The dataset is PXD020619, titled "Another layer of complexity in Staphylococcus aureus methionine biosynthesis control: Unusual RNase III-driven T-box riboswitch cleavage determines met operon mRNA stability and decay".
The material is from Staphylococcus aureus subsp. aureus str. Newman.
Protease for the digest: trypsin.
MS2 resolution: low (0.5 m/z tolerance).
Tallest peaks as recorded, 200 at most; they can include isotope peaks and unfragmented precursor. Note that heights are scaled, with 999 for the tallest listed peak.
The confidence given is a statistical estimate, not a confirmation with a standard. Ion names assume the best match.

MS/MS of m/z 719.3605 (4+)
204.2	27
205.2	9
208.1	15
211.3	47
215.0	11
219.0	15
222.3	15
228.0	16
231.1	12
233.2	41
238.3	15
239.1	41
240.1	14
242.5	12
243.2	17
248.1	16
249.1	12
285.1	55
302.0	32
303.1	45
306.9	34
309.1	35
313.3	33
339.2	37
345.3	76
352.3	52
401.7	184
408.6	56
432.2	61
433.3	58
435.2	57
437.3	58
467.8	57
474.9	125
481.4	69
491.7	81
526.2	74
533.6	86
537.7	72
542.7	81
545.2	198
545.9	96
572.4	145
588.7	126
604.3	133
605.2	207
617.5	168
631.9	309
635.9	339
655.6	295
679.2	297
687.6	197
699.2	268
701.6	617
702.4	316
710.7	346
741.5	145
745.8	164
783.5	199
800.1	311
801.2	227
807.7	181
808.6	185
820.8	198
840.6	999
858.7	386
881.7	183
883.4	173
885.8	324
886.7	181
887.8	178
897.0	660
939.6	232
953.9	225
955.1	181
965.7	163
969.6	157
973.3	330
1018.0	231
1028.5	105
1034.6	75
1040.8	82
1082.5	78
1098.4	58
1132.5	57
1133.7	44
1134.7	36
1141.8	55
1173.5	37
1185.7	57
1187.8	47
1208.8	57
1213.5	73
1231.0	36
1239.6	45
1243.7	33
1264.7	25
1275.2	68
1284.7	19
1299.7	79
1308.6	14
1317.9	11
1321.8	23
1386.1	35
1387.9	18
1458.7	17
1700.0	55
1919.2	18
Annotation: 285.1 y2-NH3 | 302.0 y2 | 345.3 b7^2 | 401.7 b8^2 | 572.4 b11^2 | 604.3 a6 | 635.9 b17^3 | 679.2 b18^3 | 820.8 b22^3 | 840.6 y7 or b15^2 | 858.7 b23^3 | 897.0 b16^2 | 953.9 b17^2 | 969.6 y8 | 1018.0 b18^2 | 1028.5 b10 | 1082.5 y9 | 1141.8 y20-H2O^2
Likeliest peptide: SHHNVGGLPEDMEFELIEPINTLFK(+8) (confidence 0.99)
Molecular formula: C123[13C]6H196N30[15N]2O40S
Monoisotopic mass: 2873.4149 Da
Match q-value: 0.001
Neutral mass: 2873.413 Da
Residues the ladder does not order: S1-G7, P9-E10, M12-L16, P19-T22, F24-K25